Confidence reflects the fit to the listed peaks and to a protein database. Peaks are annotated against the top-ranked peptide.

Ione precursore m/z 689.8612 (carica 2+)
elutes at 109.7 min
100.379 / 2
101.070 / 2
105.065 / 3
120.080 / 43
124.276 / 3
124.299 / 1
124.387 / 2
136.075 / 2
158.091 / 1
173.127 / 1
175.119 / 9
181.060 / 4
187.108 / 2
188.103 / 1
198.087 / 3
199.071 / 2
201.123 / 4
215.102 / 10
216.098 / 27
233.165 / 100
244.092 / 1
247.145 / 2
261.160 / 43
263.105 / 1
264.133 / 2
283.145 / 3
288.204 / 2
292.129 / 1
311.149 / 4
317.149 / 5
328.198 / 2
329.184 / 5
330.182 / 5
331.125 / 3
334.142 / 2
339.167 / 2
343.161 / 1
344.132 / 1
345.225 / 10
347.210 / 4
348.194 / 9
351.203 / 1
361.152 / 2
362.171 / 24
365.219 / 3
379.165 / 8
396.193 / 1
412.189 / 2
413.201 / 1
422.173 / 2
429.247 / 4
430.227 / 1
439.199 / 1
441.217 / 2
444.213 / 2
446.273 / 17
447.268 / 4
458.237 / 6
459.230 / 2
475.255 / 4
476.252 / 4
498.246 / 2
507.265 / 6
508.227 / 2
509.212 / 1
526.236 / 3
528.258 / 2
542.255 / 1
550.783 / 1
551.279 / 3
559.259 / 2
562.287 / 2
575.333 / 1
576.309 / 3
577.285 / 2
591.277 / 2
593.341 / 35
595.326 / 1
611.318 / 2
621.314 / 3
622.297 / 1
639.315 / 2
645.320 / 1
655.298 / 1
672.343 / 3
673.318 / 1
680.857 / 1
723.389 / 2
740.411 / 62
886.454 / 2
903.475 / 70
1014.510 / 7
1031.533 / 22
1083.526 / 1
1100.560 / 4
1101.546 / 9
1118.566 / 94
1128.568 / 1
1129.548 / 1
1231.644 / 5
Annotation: y1 175.119, y2 288.204, y3 345.225, y4 446.273, y5 593.341, y6 740.411, y7 903.475, y8 1031.533, y9 1118.566, y10 1231.644, b2 261.160, b3 348.194, b4 476.252, b5 639.315, y1-17 158.091, y3-17 328.198, y4-17 429.247, y5-18 575.333, y6-17 723.389, y7-17 886.454, y8-17 1014.510, y8-18^2 507.265, y9-18 1100.560, y9-17 1101.546, y9-18^2 550.783, y9-17^2 551.279, b3-18 330.182, b4-18 458.237, a2 233.165, a5 611.318, precursor-18^2 680.857, int LS-28 173.127, int SQ-28 188.103, int SQ-18 198.087, int LS 201.123, int SQ 216.098, int QY-28 264.133, int QY 292.129, int LSQ 329.184, int SQY-18 361.152, int SQY 379.165, int FFT 396.193, int QYF 439.199, int YFFT 559.259, Q immonium 101.070, F immonium 120.080, Y immonium 136.075
Best candidate: FLSQYFFTGLR
Confidence: 0.99
Chemical formula: C68H95N15O16
Theoretical neutral mass: 1377.7081 Da
Mass error: -0.2 ppm
Neutral mass: 1377.708 Da
Termini: one end was not made by the enzyme

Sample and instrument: Conditions of this sample: organism: Saccharomyces cerevisiae. Protease used: trypsin. How were the ions fragmented? By HCD.